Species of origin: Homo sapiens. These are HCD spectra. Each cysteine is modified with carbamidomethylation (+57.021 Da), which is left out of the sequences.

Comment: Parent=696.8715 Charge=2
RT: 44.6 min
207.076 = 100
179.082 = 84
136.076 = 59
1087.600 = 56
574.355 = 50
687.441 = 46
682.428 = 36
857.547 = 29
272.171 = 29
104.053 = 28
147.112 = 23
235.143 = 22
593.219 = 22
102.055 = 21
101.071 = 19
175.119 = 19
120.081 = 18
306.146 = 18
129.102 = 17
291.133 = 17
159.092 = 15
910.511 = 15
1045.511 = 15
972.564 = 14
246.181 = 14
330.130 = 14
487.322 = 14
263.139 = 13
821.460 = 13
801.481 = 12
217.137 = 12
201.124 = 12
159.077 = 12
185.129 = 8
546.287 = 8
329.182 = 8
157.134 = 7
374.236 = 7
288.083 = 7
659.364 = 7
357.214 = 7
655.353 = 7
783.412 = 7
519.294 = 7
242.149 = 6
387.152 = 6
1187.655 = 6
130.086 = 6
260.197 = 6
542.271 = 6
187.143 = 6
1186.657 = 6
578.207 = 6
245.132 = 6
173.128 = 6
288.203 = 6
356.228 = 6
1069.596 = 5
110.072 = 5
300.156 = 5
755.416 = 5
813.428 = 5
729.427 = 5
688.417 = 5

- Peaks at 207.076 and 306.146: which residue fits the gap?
  Here the gap is 99.070, a match for valine (V) with its residue mass of 99.068.

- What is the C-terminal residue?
  Residue: lysine (K).

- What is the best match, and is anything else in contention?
  [Carbamyl]-YVDDGLISLQVK
Estimated probability: 0.99

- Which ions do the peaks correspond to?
  101.071 immonium Q, 129.102 y1-H2O+, 130.086 y1-NH3+, 136.076 immonium Y, 147.112 y1+, 173.128 IS-CO internal, 179.082 a1+, 201.124 IS internal, 207.076 b1+, 242.149 LQ internal, 246.181 y2+, 288.083 DDG internal, 306.146 b2+, 329.182 SLQ internal, 330.130 VDD internal, 356.228 y3-H2O+, 357.214 y3-NH3+, 374.236 y3+, 387.152 VDDG internal, 487.322 y4+, 574.355 y5+, 593.219 b5+, 687.441 y6+, 857.547 y8+, 972.564 y9+, 1069.596 y10-H2O+, 1087.600 y10+, 1186.657 y11+, 1187.655 y11+ iso1
Probably co-isolated: DRGNVLQPEESLLDPFGAK, 3+, precursor 695.69. Ions: 519.294 y5+, 542.271 b5+, 655.353 b6+, 783.412 b7+